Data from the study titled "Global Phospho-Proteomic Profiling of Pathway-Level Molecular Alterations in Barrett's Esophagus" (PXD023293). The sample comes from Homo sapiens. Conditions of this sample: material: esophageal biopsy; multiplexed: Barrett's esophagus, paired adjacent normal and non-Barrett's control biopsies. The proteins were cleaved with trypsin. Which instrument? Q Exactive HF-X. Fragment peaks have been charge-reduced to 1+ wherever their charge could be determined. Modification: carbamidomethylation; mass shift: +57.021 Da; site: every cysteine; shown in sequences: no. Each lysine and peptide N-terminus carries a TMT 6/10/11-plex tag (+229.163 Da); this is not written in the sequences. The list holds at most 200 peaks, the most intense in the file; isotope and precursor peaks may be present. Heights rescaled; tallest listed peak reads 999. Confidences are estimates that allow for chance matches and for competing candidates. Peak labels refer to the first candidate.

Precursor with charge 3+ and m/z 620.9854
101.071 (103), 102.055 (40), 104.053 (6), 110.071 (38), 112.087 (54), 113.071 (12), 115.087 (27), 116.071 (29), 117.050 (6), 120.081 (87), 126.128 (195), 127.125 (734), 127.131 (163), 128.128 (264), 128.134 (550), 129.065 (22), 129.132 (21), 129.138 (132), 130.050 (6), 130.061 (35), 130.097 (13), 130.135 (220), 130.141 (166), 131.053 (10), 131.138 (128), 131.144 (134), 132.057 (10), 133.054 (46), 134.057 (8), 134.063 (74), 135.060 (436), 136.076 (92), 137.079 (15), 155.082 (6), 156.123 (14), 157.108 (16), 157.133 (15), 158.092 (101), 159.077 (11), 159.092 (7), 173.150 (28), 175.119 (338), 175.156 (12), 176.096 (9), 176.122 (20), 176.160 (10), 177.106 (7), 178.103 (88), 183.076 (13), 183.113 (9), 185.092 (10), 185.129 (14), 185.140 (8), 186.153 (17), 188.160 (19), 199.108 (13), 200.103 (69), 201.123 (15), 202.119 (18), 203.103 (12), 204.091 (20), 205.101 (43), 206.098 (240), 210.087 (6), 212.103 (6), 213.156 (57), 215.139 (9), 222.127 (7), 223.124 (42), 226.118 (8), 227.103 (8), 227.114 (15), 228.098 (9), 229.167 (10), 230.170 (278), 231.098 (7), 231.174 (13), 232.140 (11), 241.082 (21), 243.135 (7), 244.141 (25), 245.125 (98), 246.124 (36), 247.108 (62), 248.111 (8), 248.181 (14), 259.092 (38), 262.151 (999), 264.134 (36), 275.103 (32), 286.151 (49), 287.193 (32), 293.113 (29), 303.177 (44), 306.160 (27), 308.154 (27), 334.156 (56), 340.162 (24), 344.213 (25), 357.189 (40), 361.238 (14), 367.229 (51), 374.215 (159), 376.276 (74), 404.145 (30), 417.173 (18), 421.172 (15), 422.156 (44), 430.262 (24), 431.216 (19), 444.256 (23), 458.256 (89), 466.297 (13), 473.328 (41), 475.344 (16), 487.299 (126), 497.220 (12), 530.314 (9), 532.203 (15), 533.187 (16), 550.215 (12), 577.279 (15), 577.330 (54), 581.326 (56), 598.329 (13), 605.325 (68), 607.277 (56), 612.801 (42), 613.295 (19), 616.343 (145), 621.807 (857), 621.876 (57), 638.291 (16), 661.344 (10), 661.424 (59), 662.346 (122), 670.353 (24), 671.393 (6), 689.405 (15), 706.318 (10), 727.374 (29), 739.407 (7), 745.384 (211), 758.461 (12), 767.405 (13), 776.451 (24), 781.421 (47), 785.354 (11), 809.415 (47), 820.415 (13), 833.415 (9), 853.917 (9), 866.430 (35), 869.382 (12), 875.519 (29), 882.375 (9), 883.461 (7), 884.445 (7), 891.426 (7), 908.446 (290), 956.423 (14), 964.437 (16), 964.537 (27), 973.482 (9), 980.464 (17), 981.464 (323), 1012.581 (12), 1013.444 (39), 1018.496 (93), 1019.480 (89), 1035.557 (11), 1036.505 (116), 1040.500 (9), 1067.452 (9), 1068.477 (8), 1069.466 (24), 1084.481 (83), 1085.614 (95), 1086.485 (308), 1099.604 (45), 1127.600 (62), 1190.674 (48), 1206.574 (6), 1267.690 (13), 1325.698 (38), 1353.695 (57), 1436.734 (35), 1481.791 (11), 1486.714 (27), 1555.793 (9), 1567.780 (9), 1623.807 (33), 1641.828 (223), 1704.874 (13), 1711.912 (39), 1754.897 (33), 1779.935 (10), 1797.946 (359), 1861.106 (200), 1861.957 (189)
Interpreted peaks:
immonium E 102.06
immonium M 104.05
immonium R-NH3 112.09
reporter 126.13
reporter 127.13
reporter 127.13
reporter 128.13
reporter 128.13
reporter 129.13
reporter 129.14
reporter 130.14
reporter 130.14
reporter 131.14
reporter 131.14
immonium Y 136.08
immonium Y isotope 137.08
y1-H2O 157.11
y1-NH3 158.09
y1 175.12
y1 isotope 176.12
whole tag 230.17
whole tag isotope 231.17
y2-H2O 244.14
y2-NH3 245.13
y2 262.15
y4-CH4SO 444.26
b3 607.28
y6-CH4SO 670.35
y7-CH4SO 833.42
b4 964.54
a5 1099.60
b5 1127.60
y8-CH4SO 1190.67
a7 1325.70
b7 1353.70
y10-CH4SO 1436.73
Proposed peptide: MMDKYPEM[Oxidation]VSR 99%
Mods: oxidation on M8
Calculated monoisotopic mass: 1859.9349 Da
Mass error: -0.3 ppm
Backbone bonds with an ion: 6 of 10
Species: Homo sapiens
Neutral mass: 1859.934 Da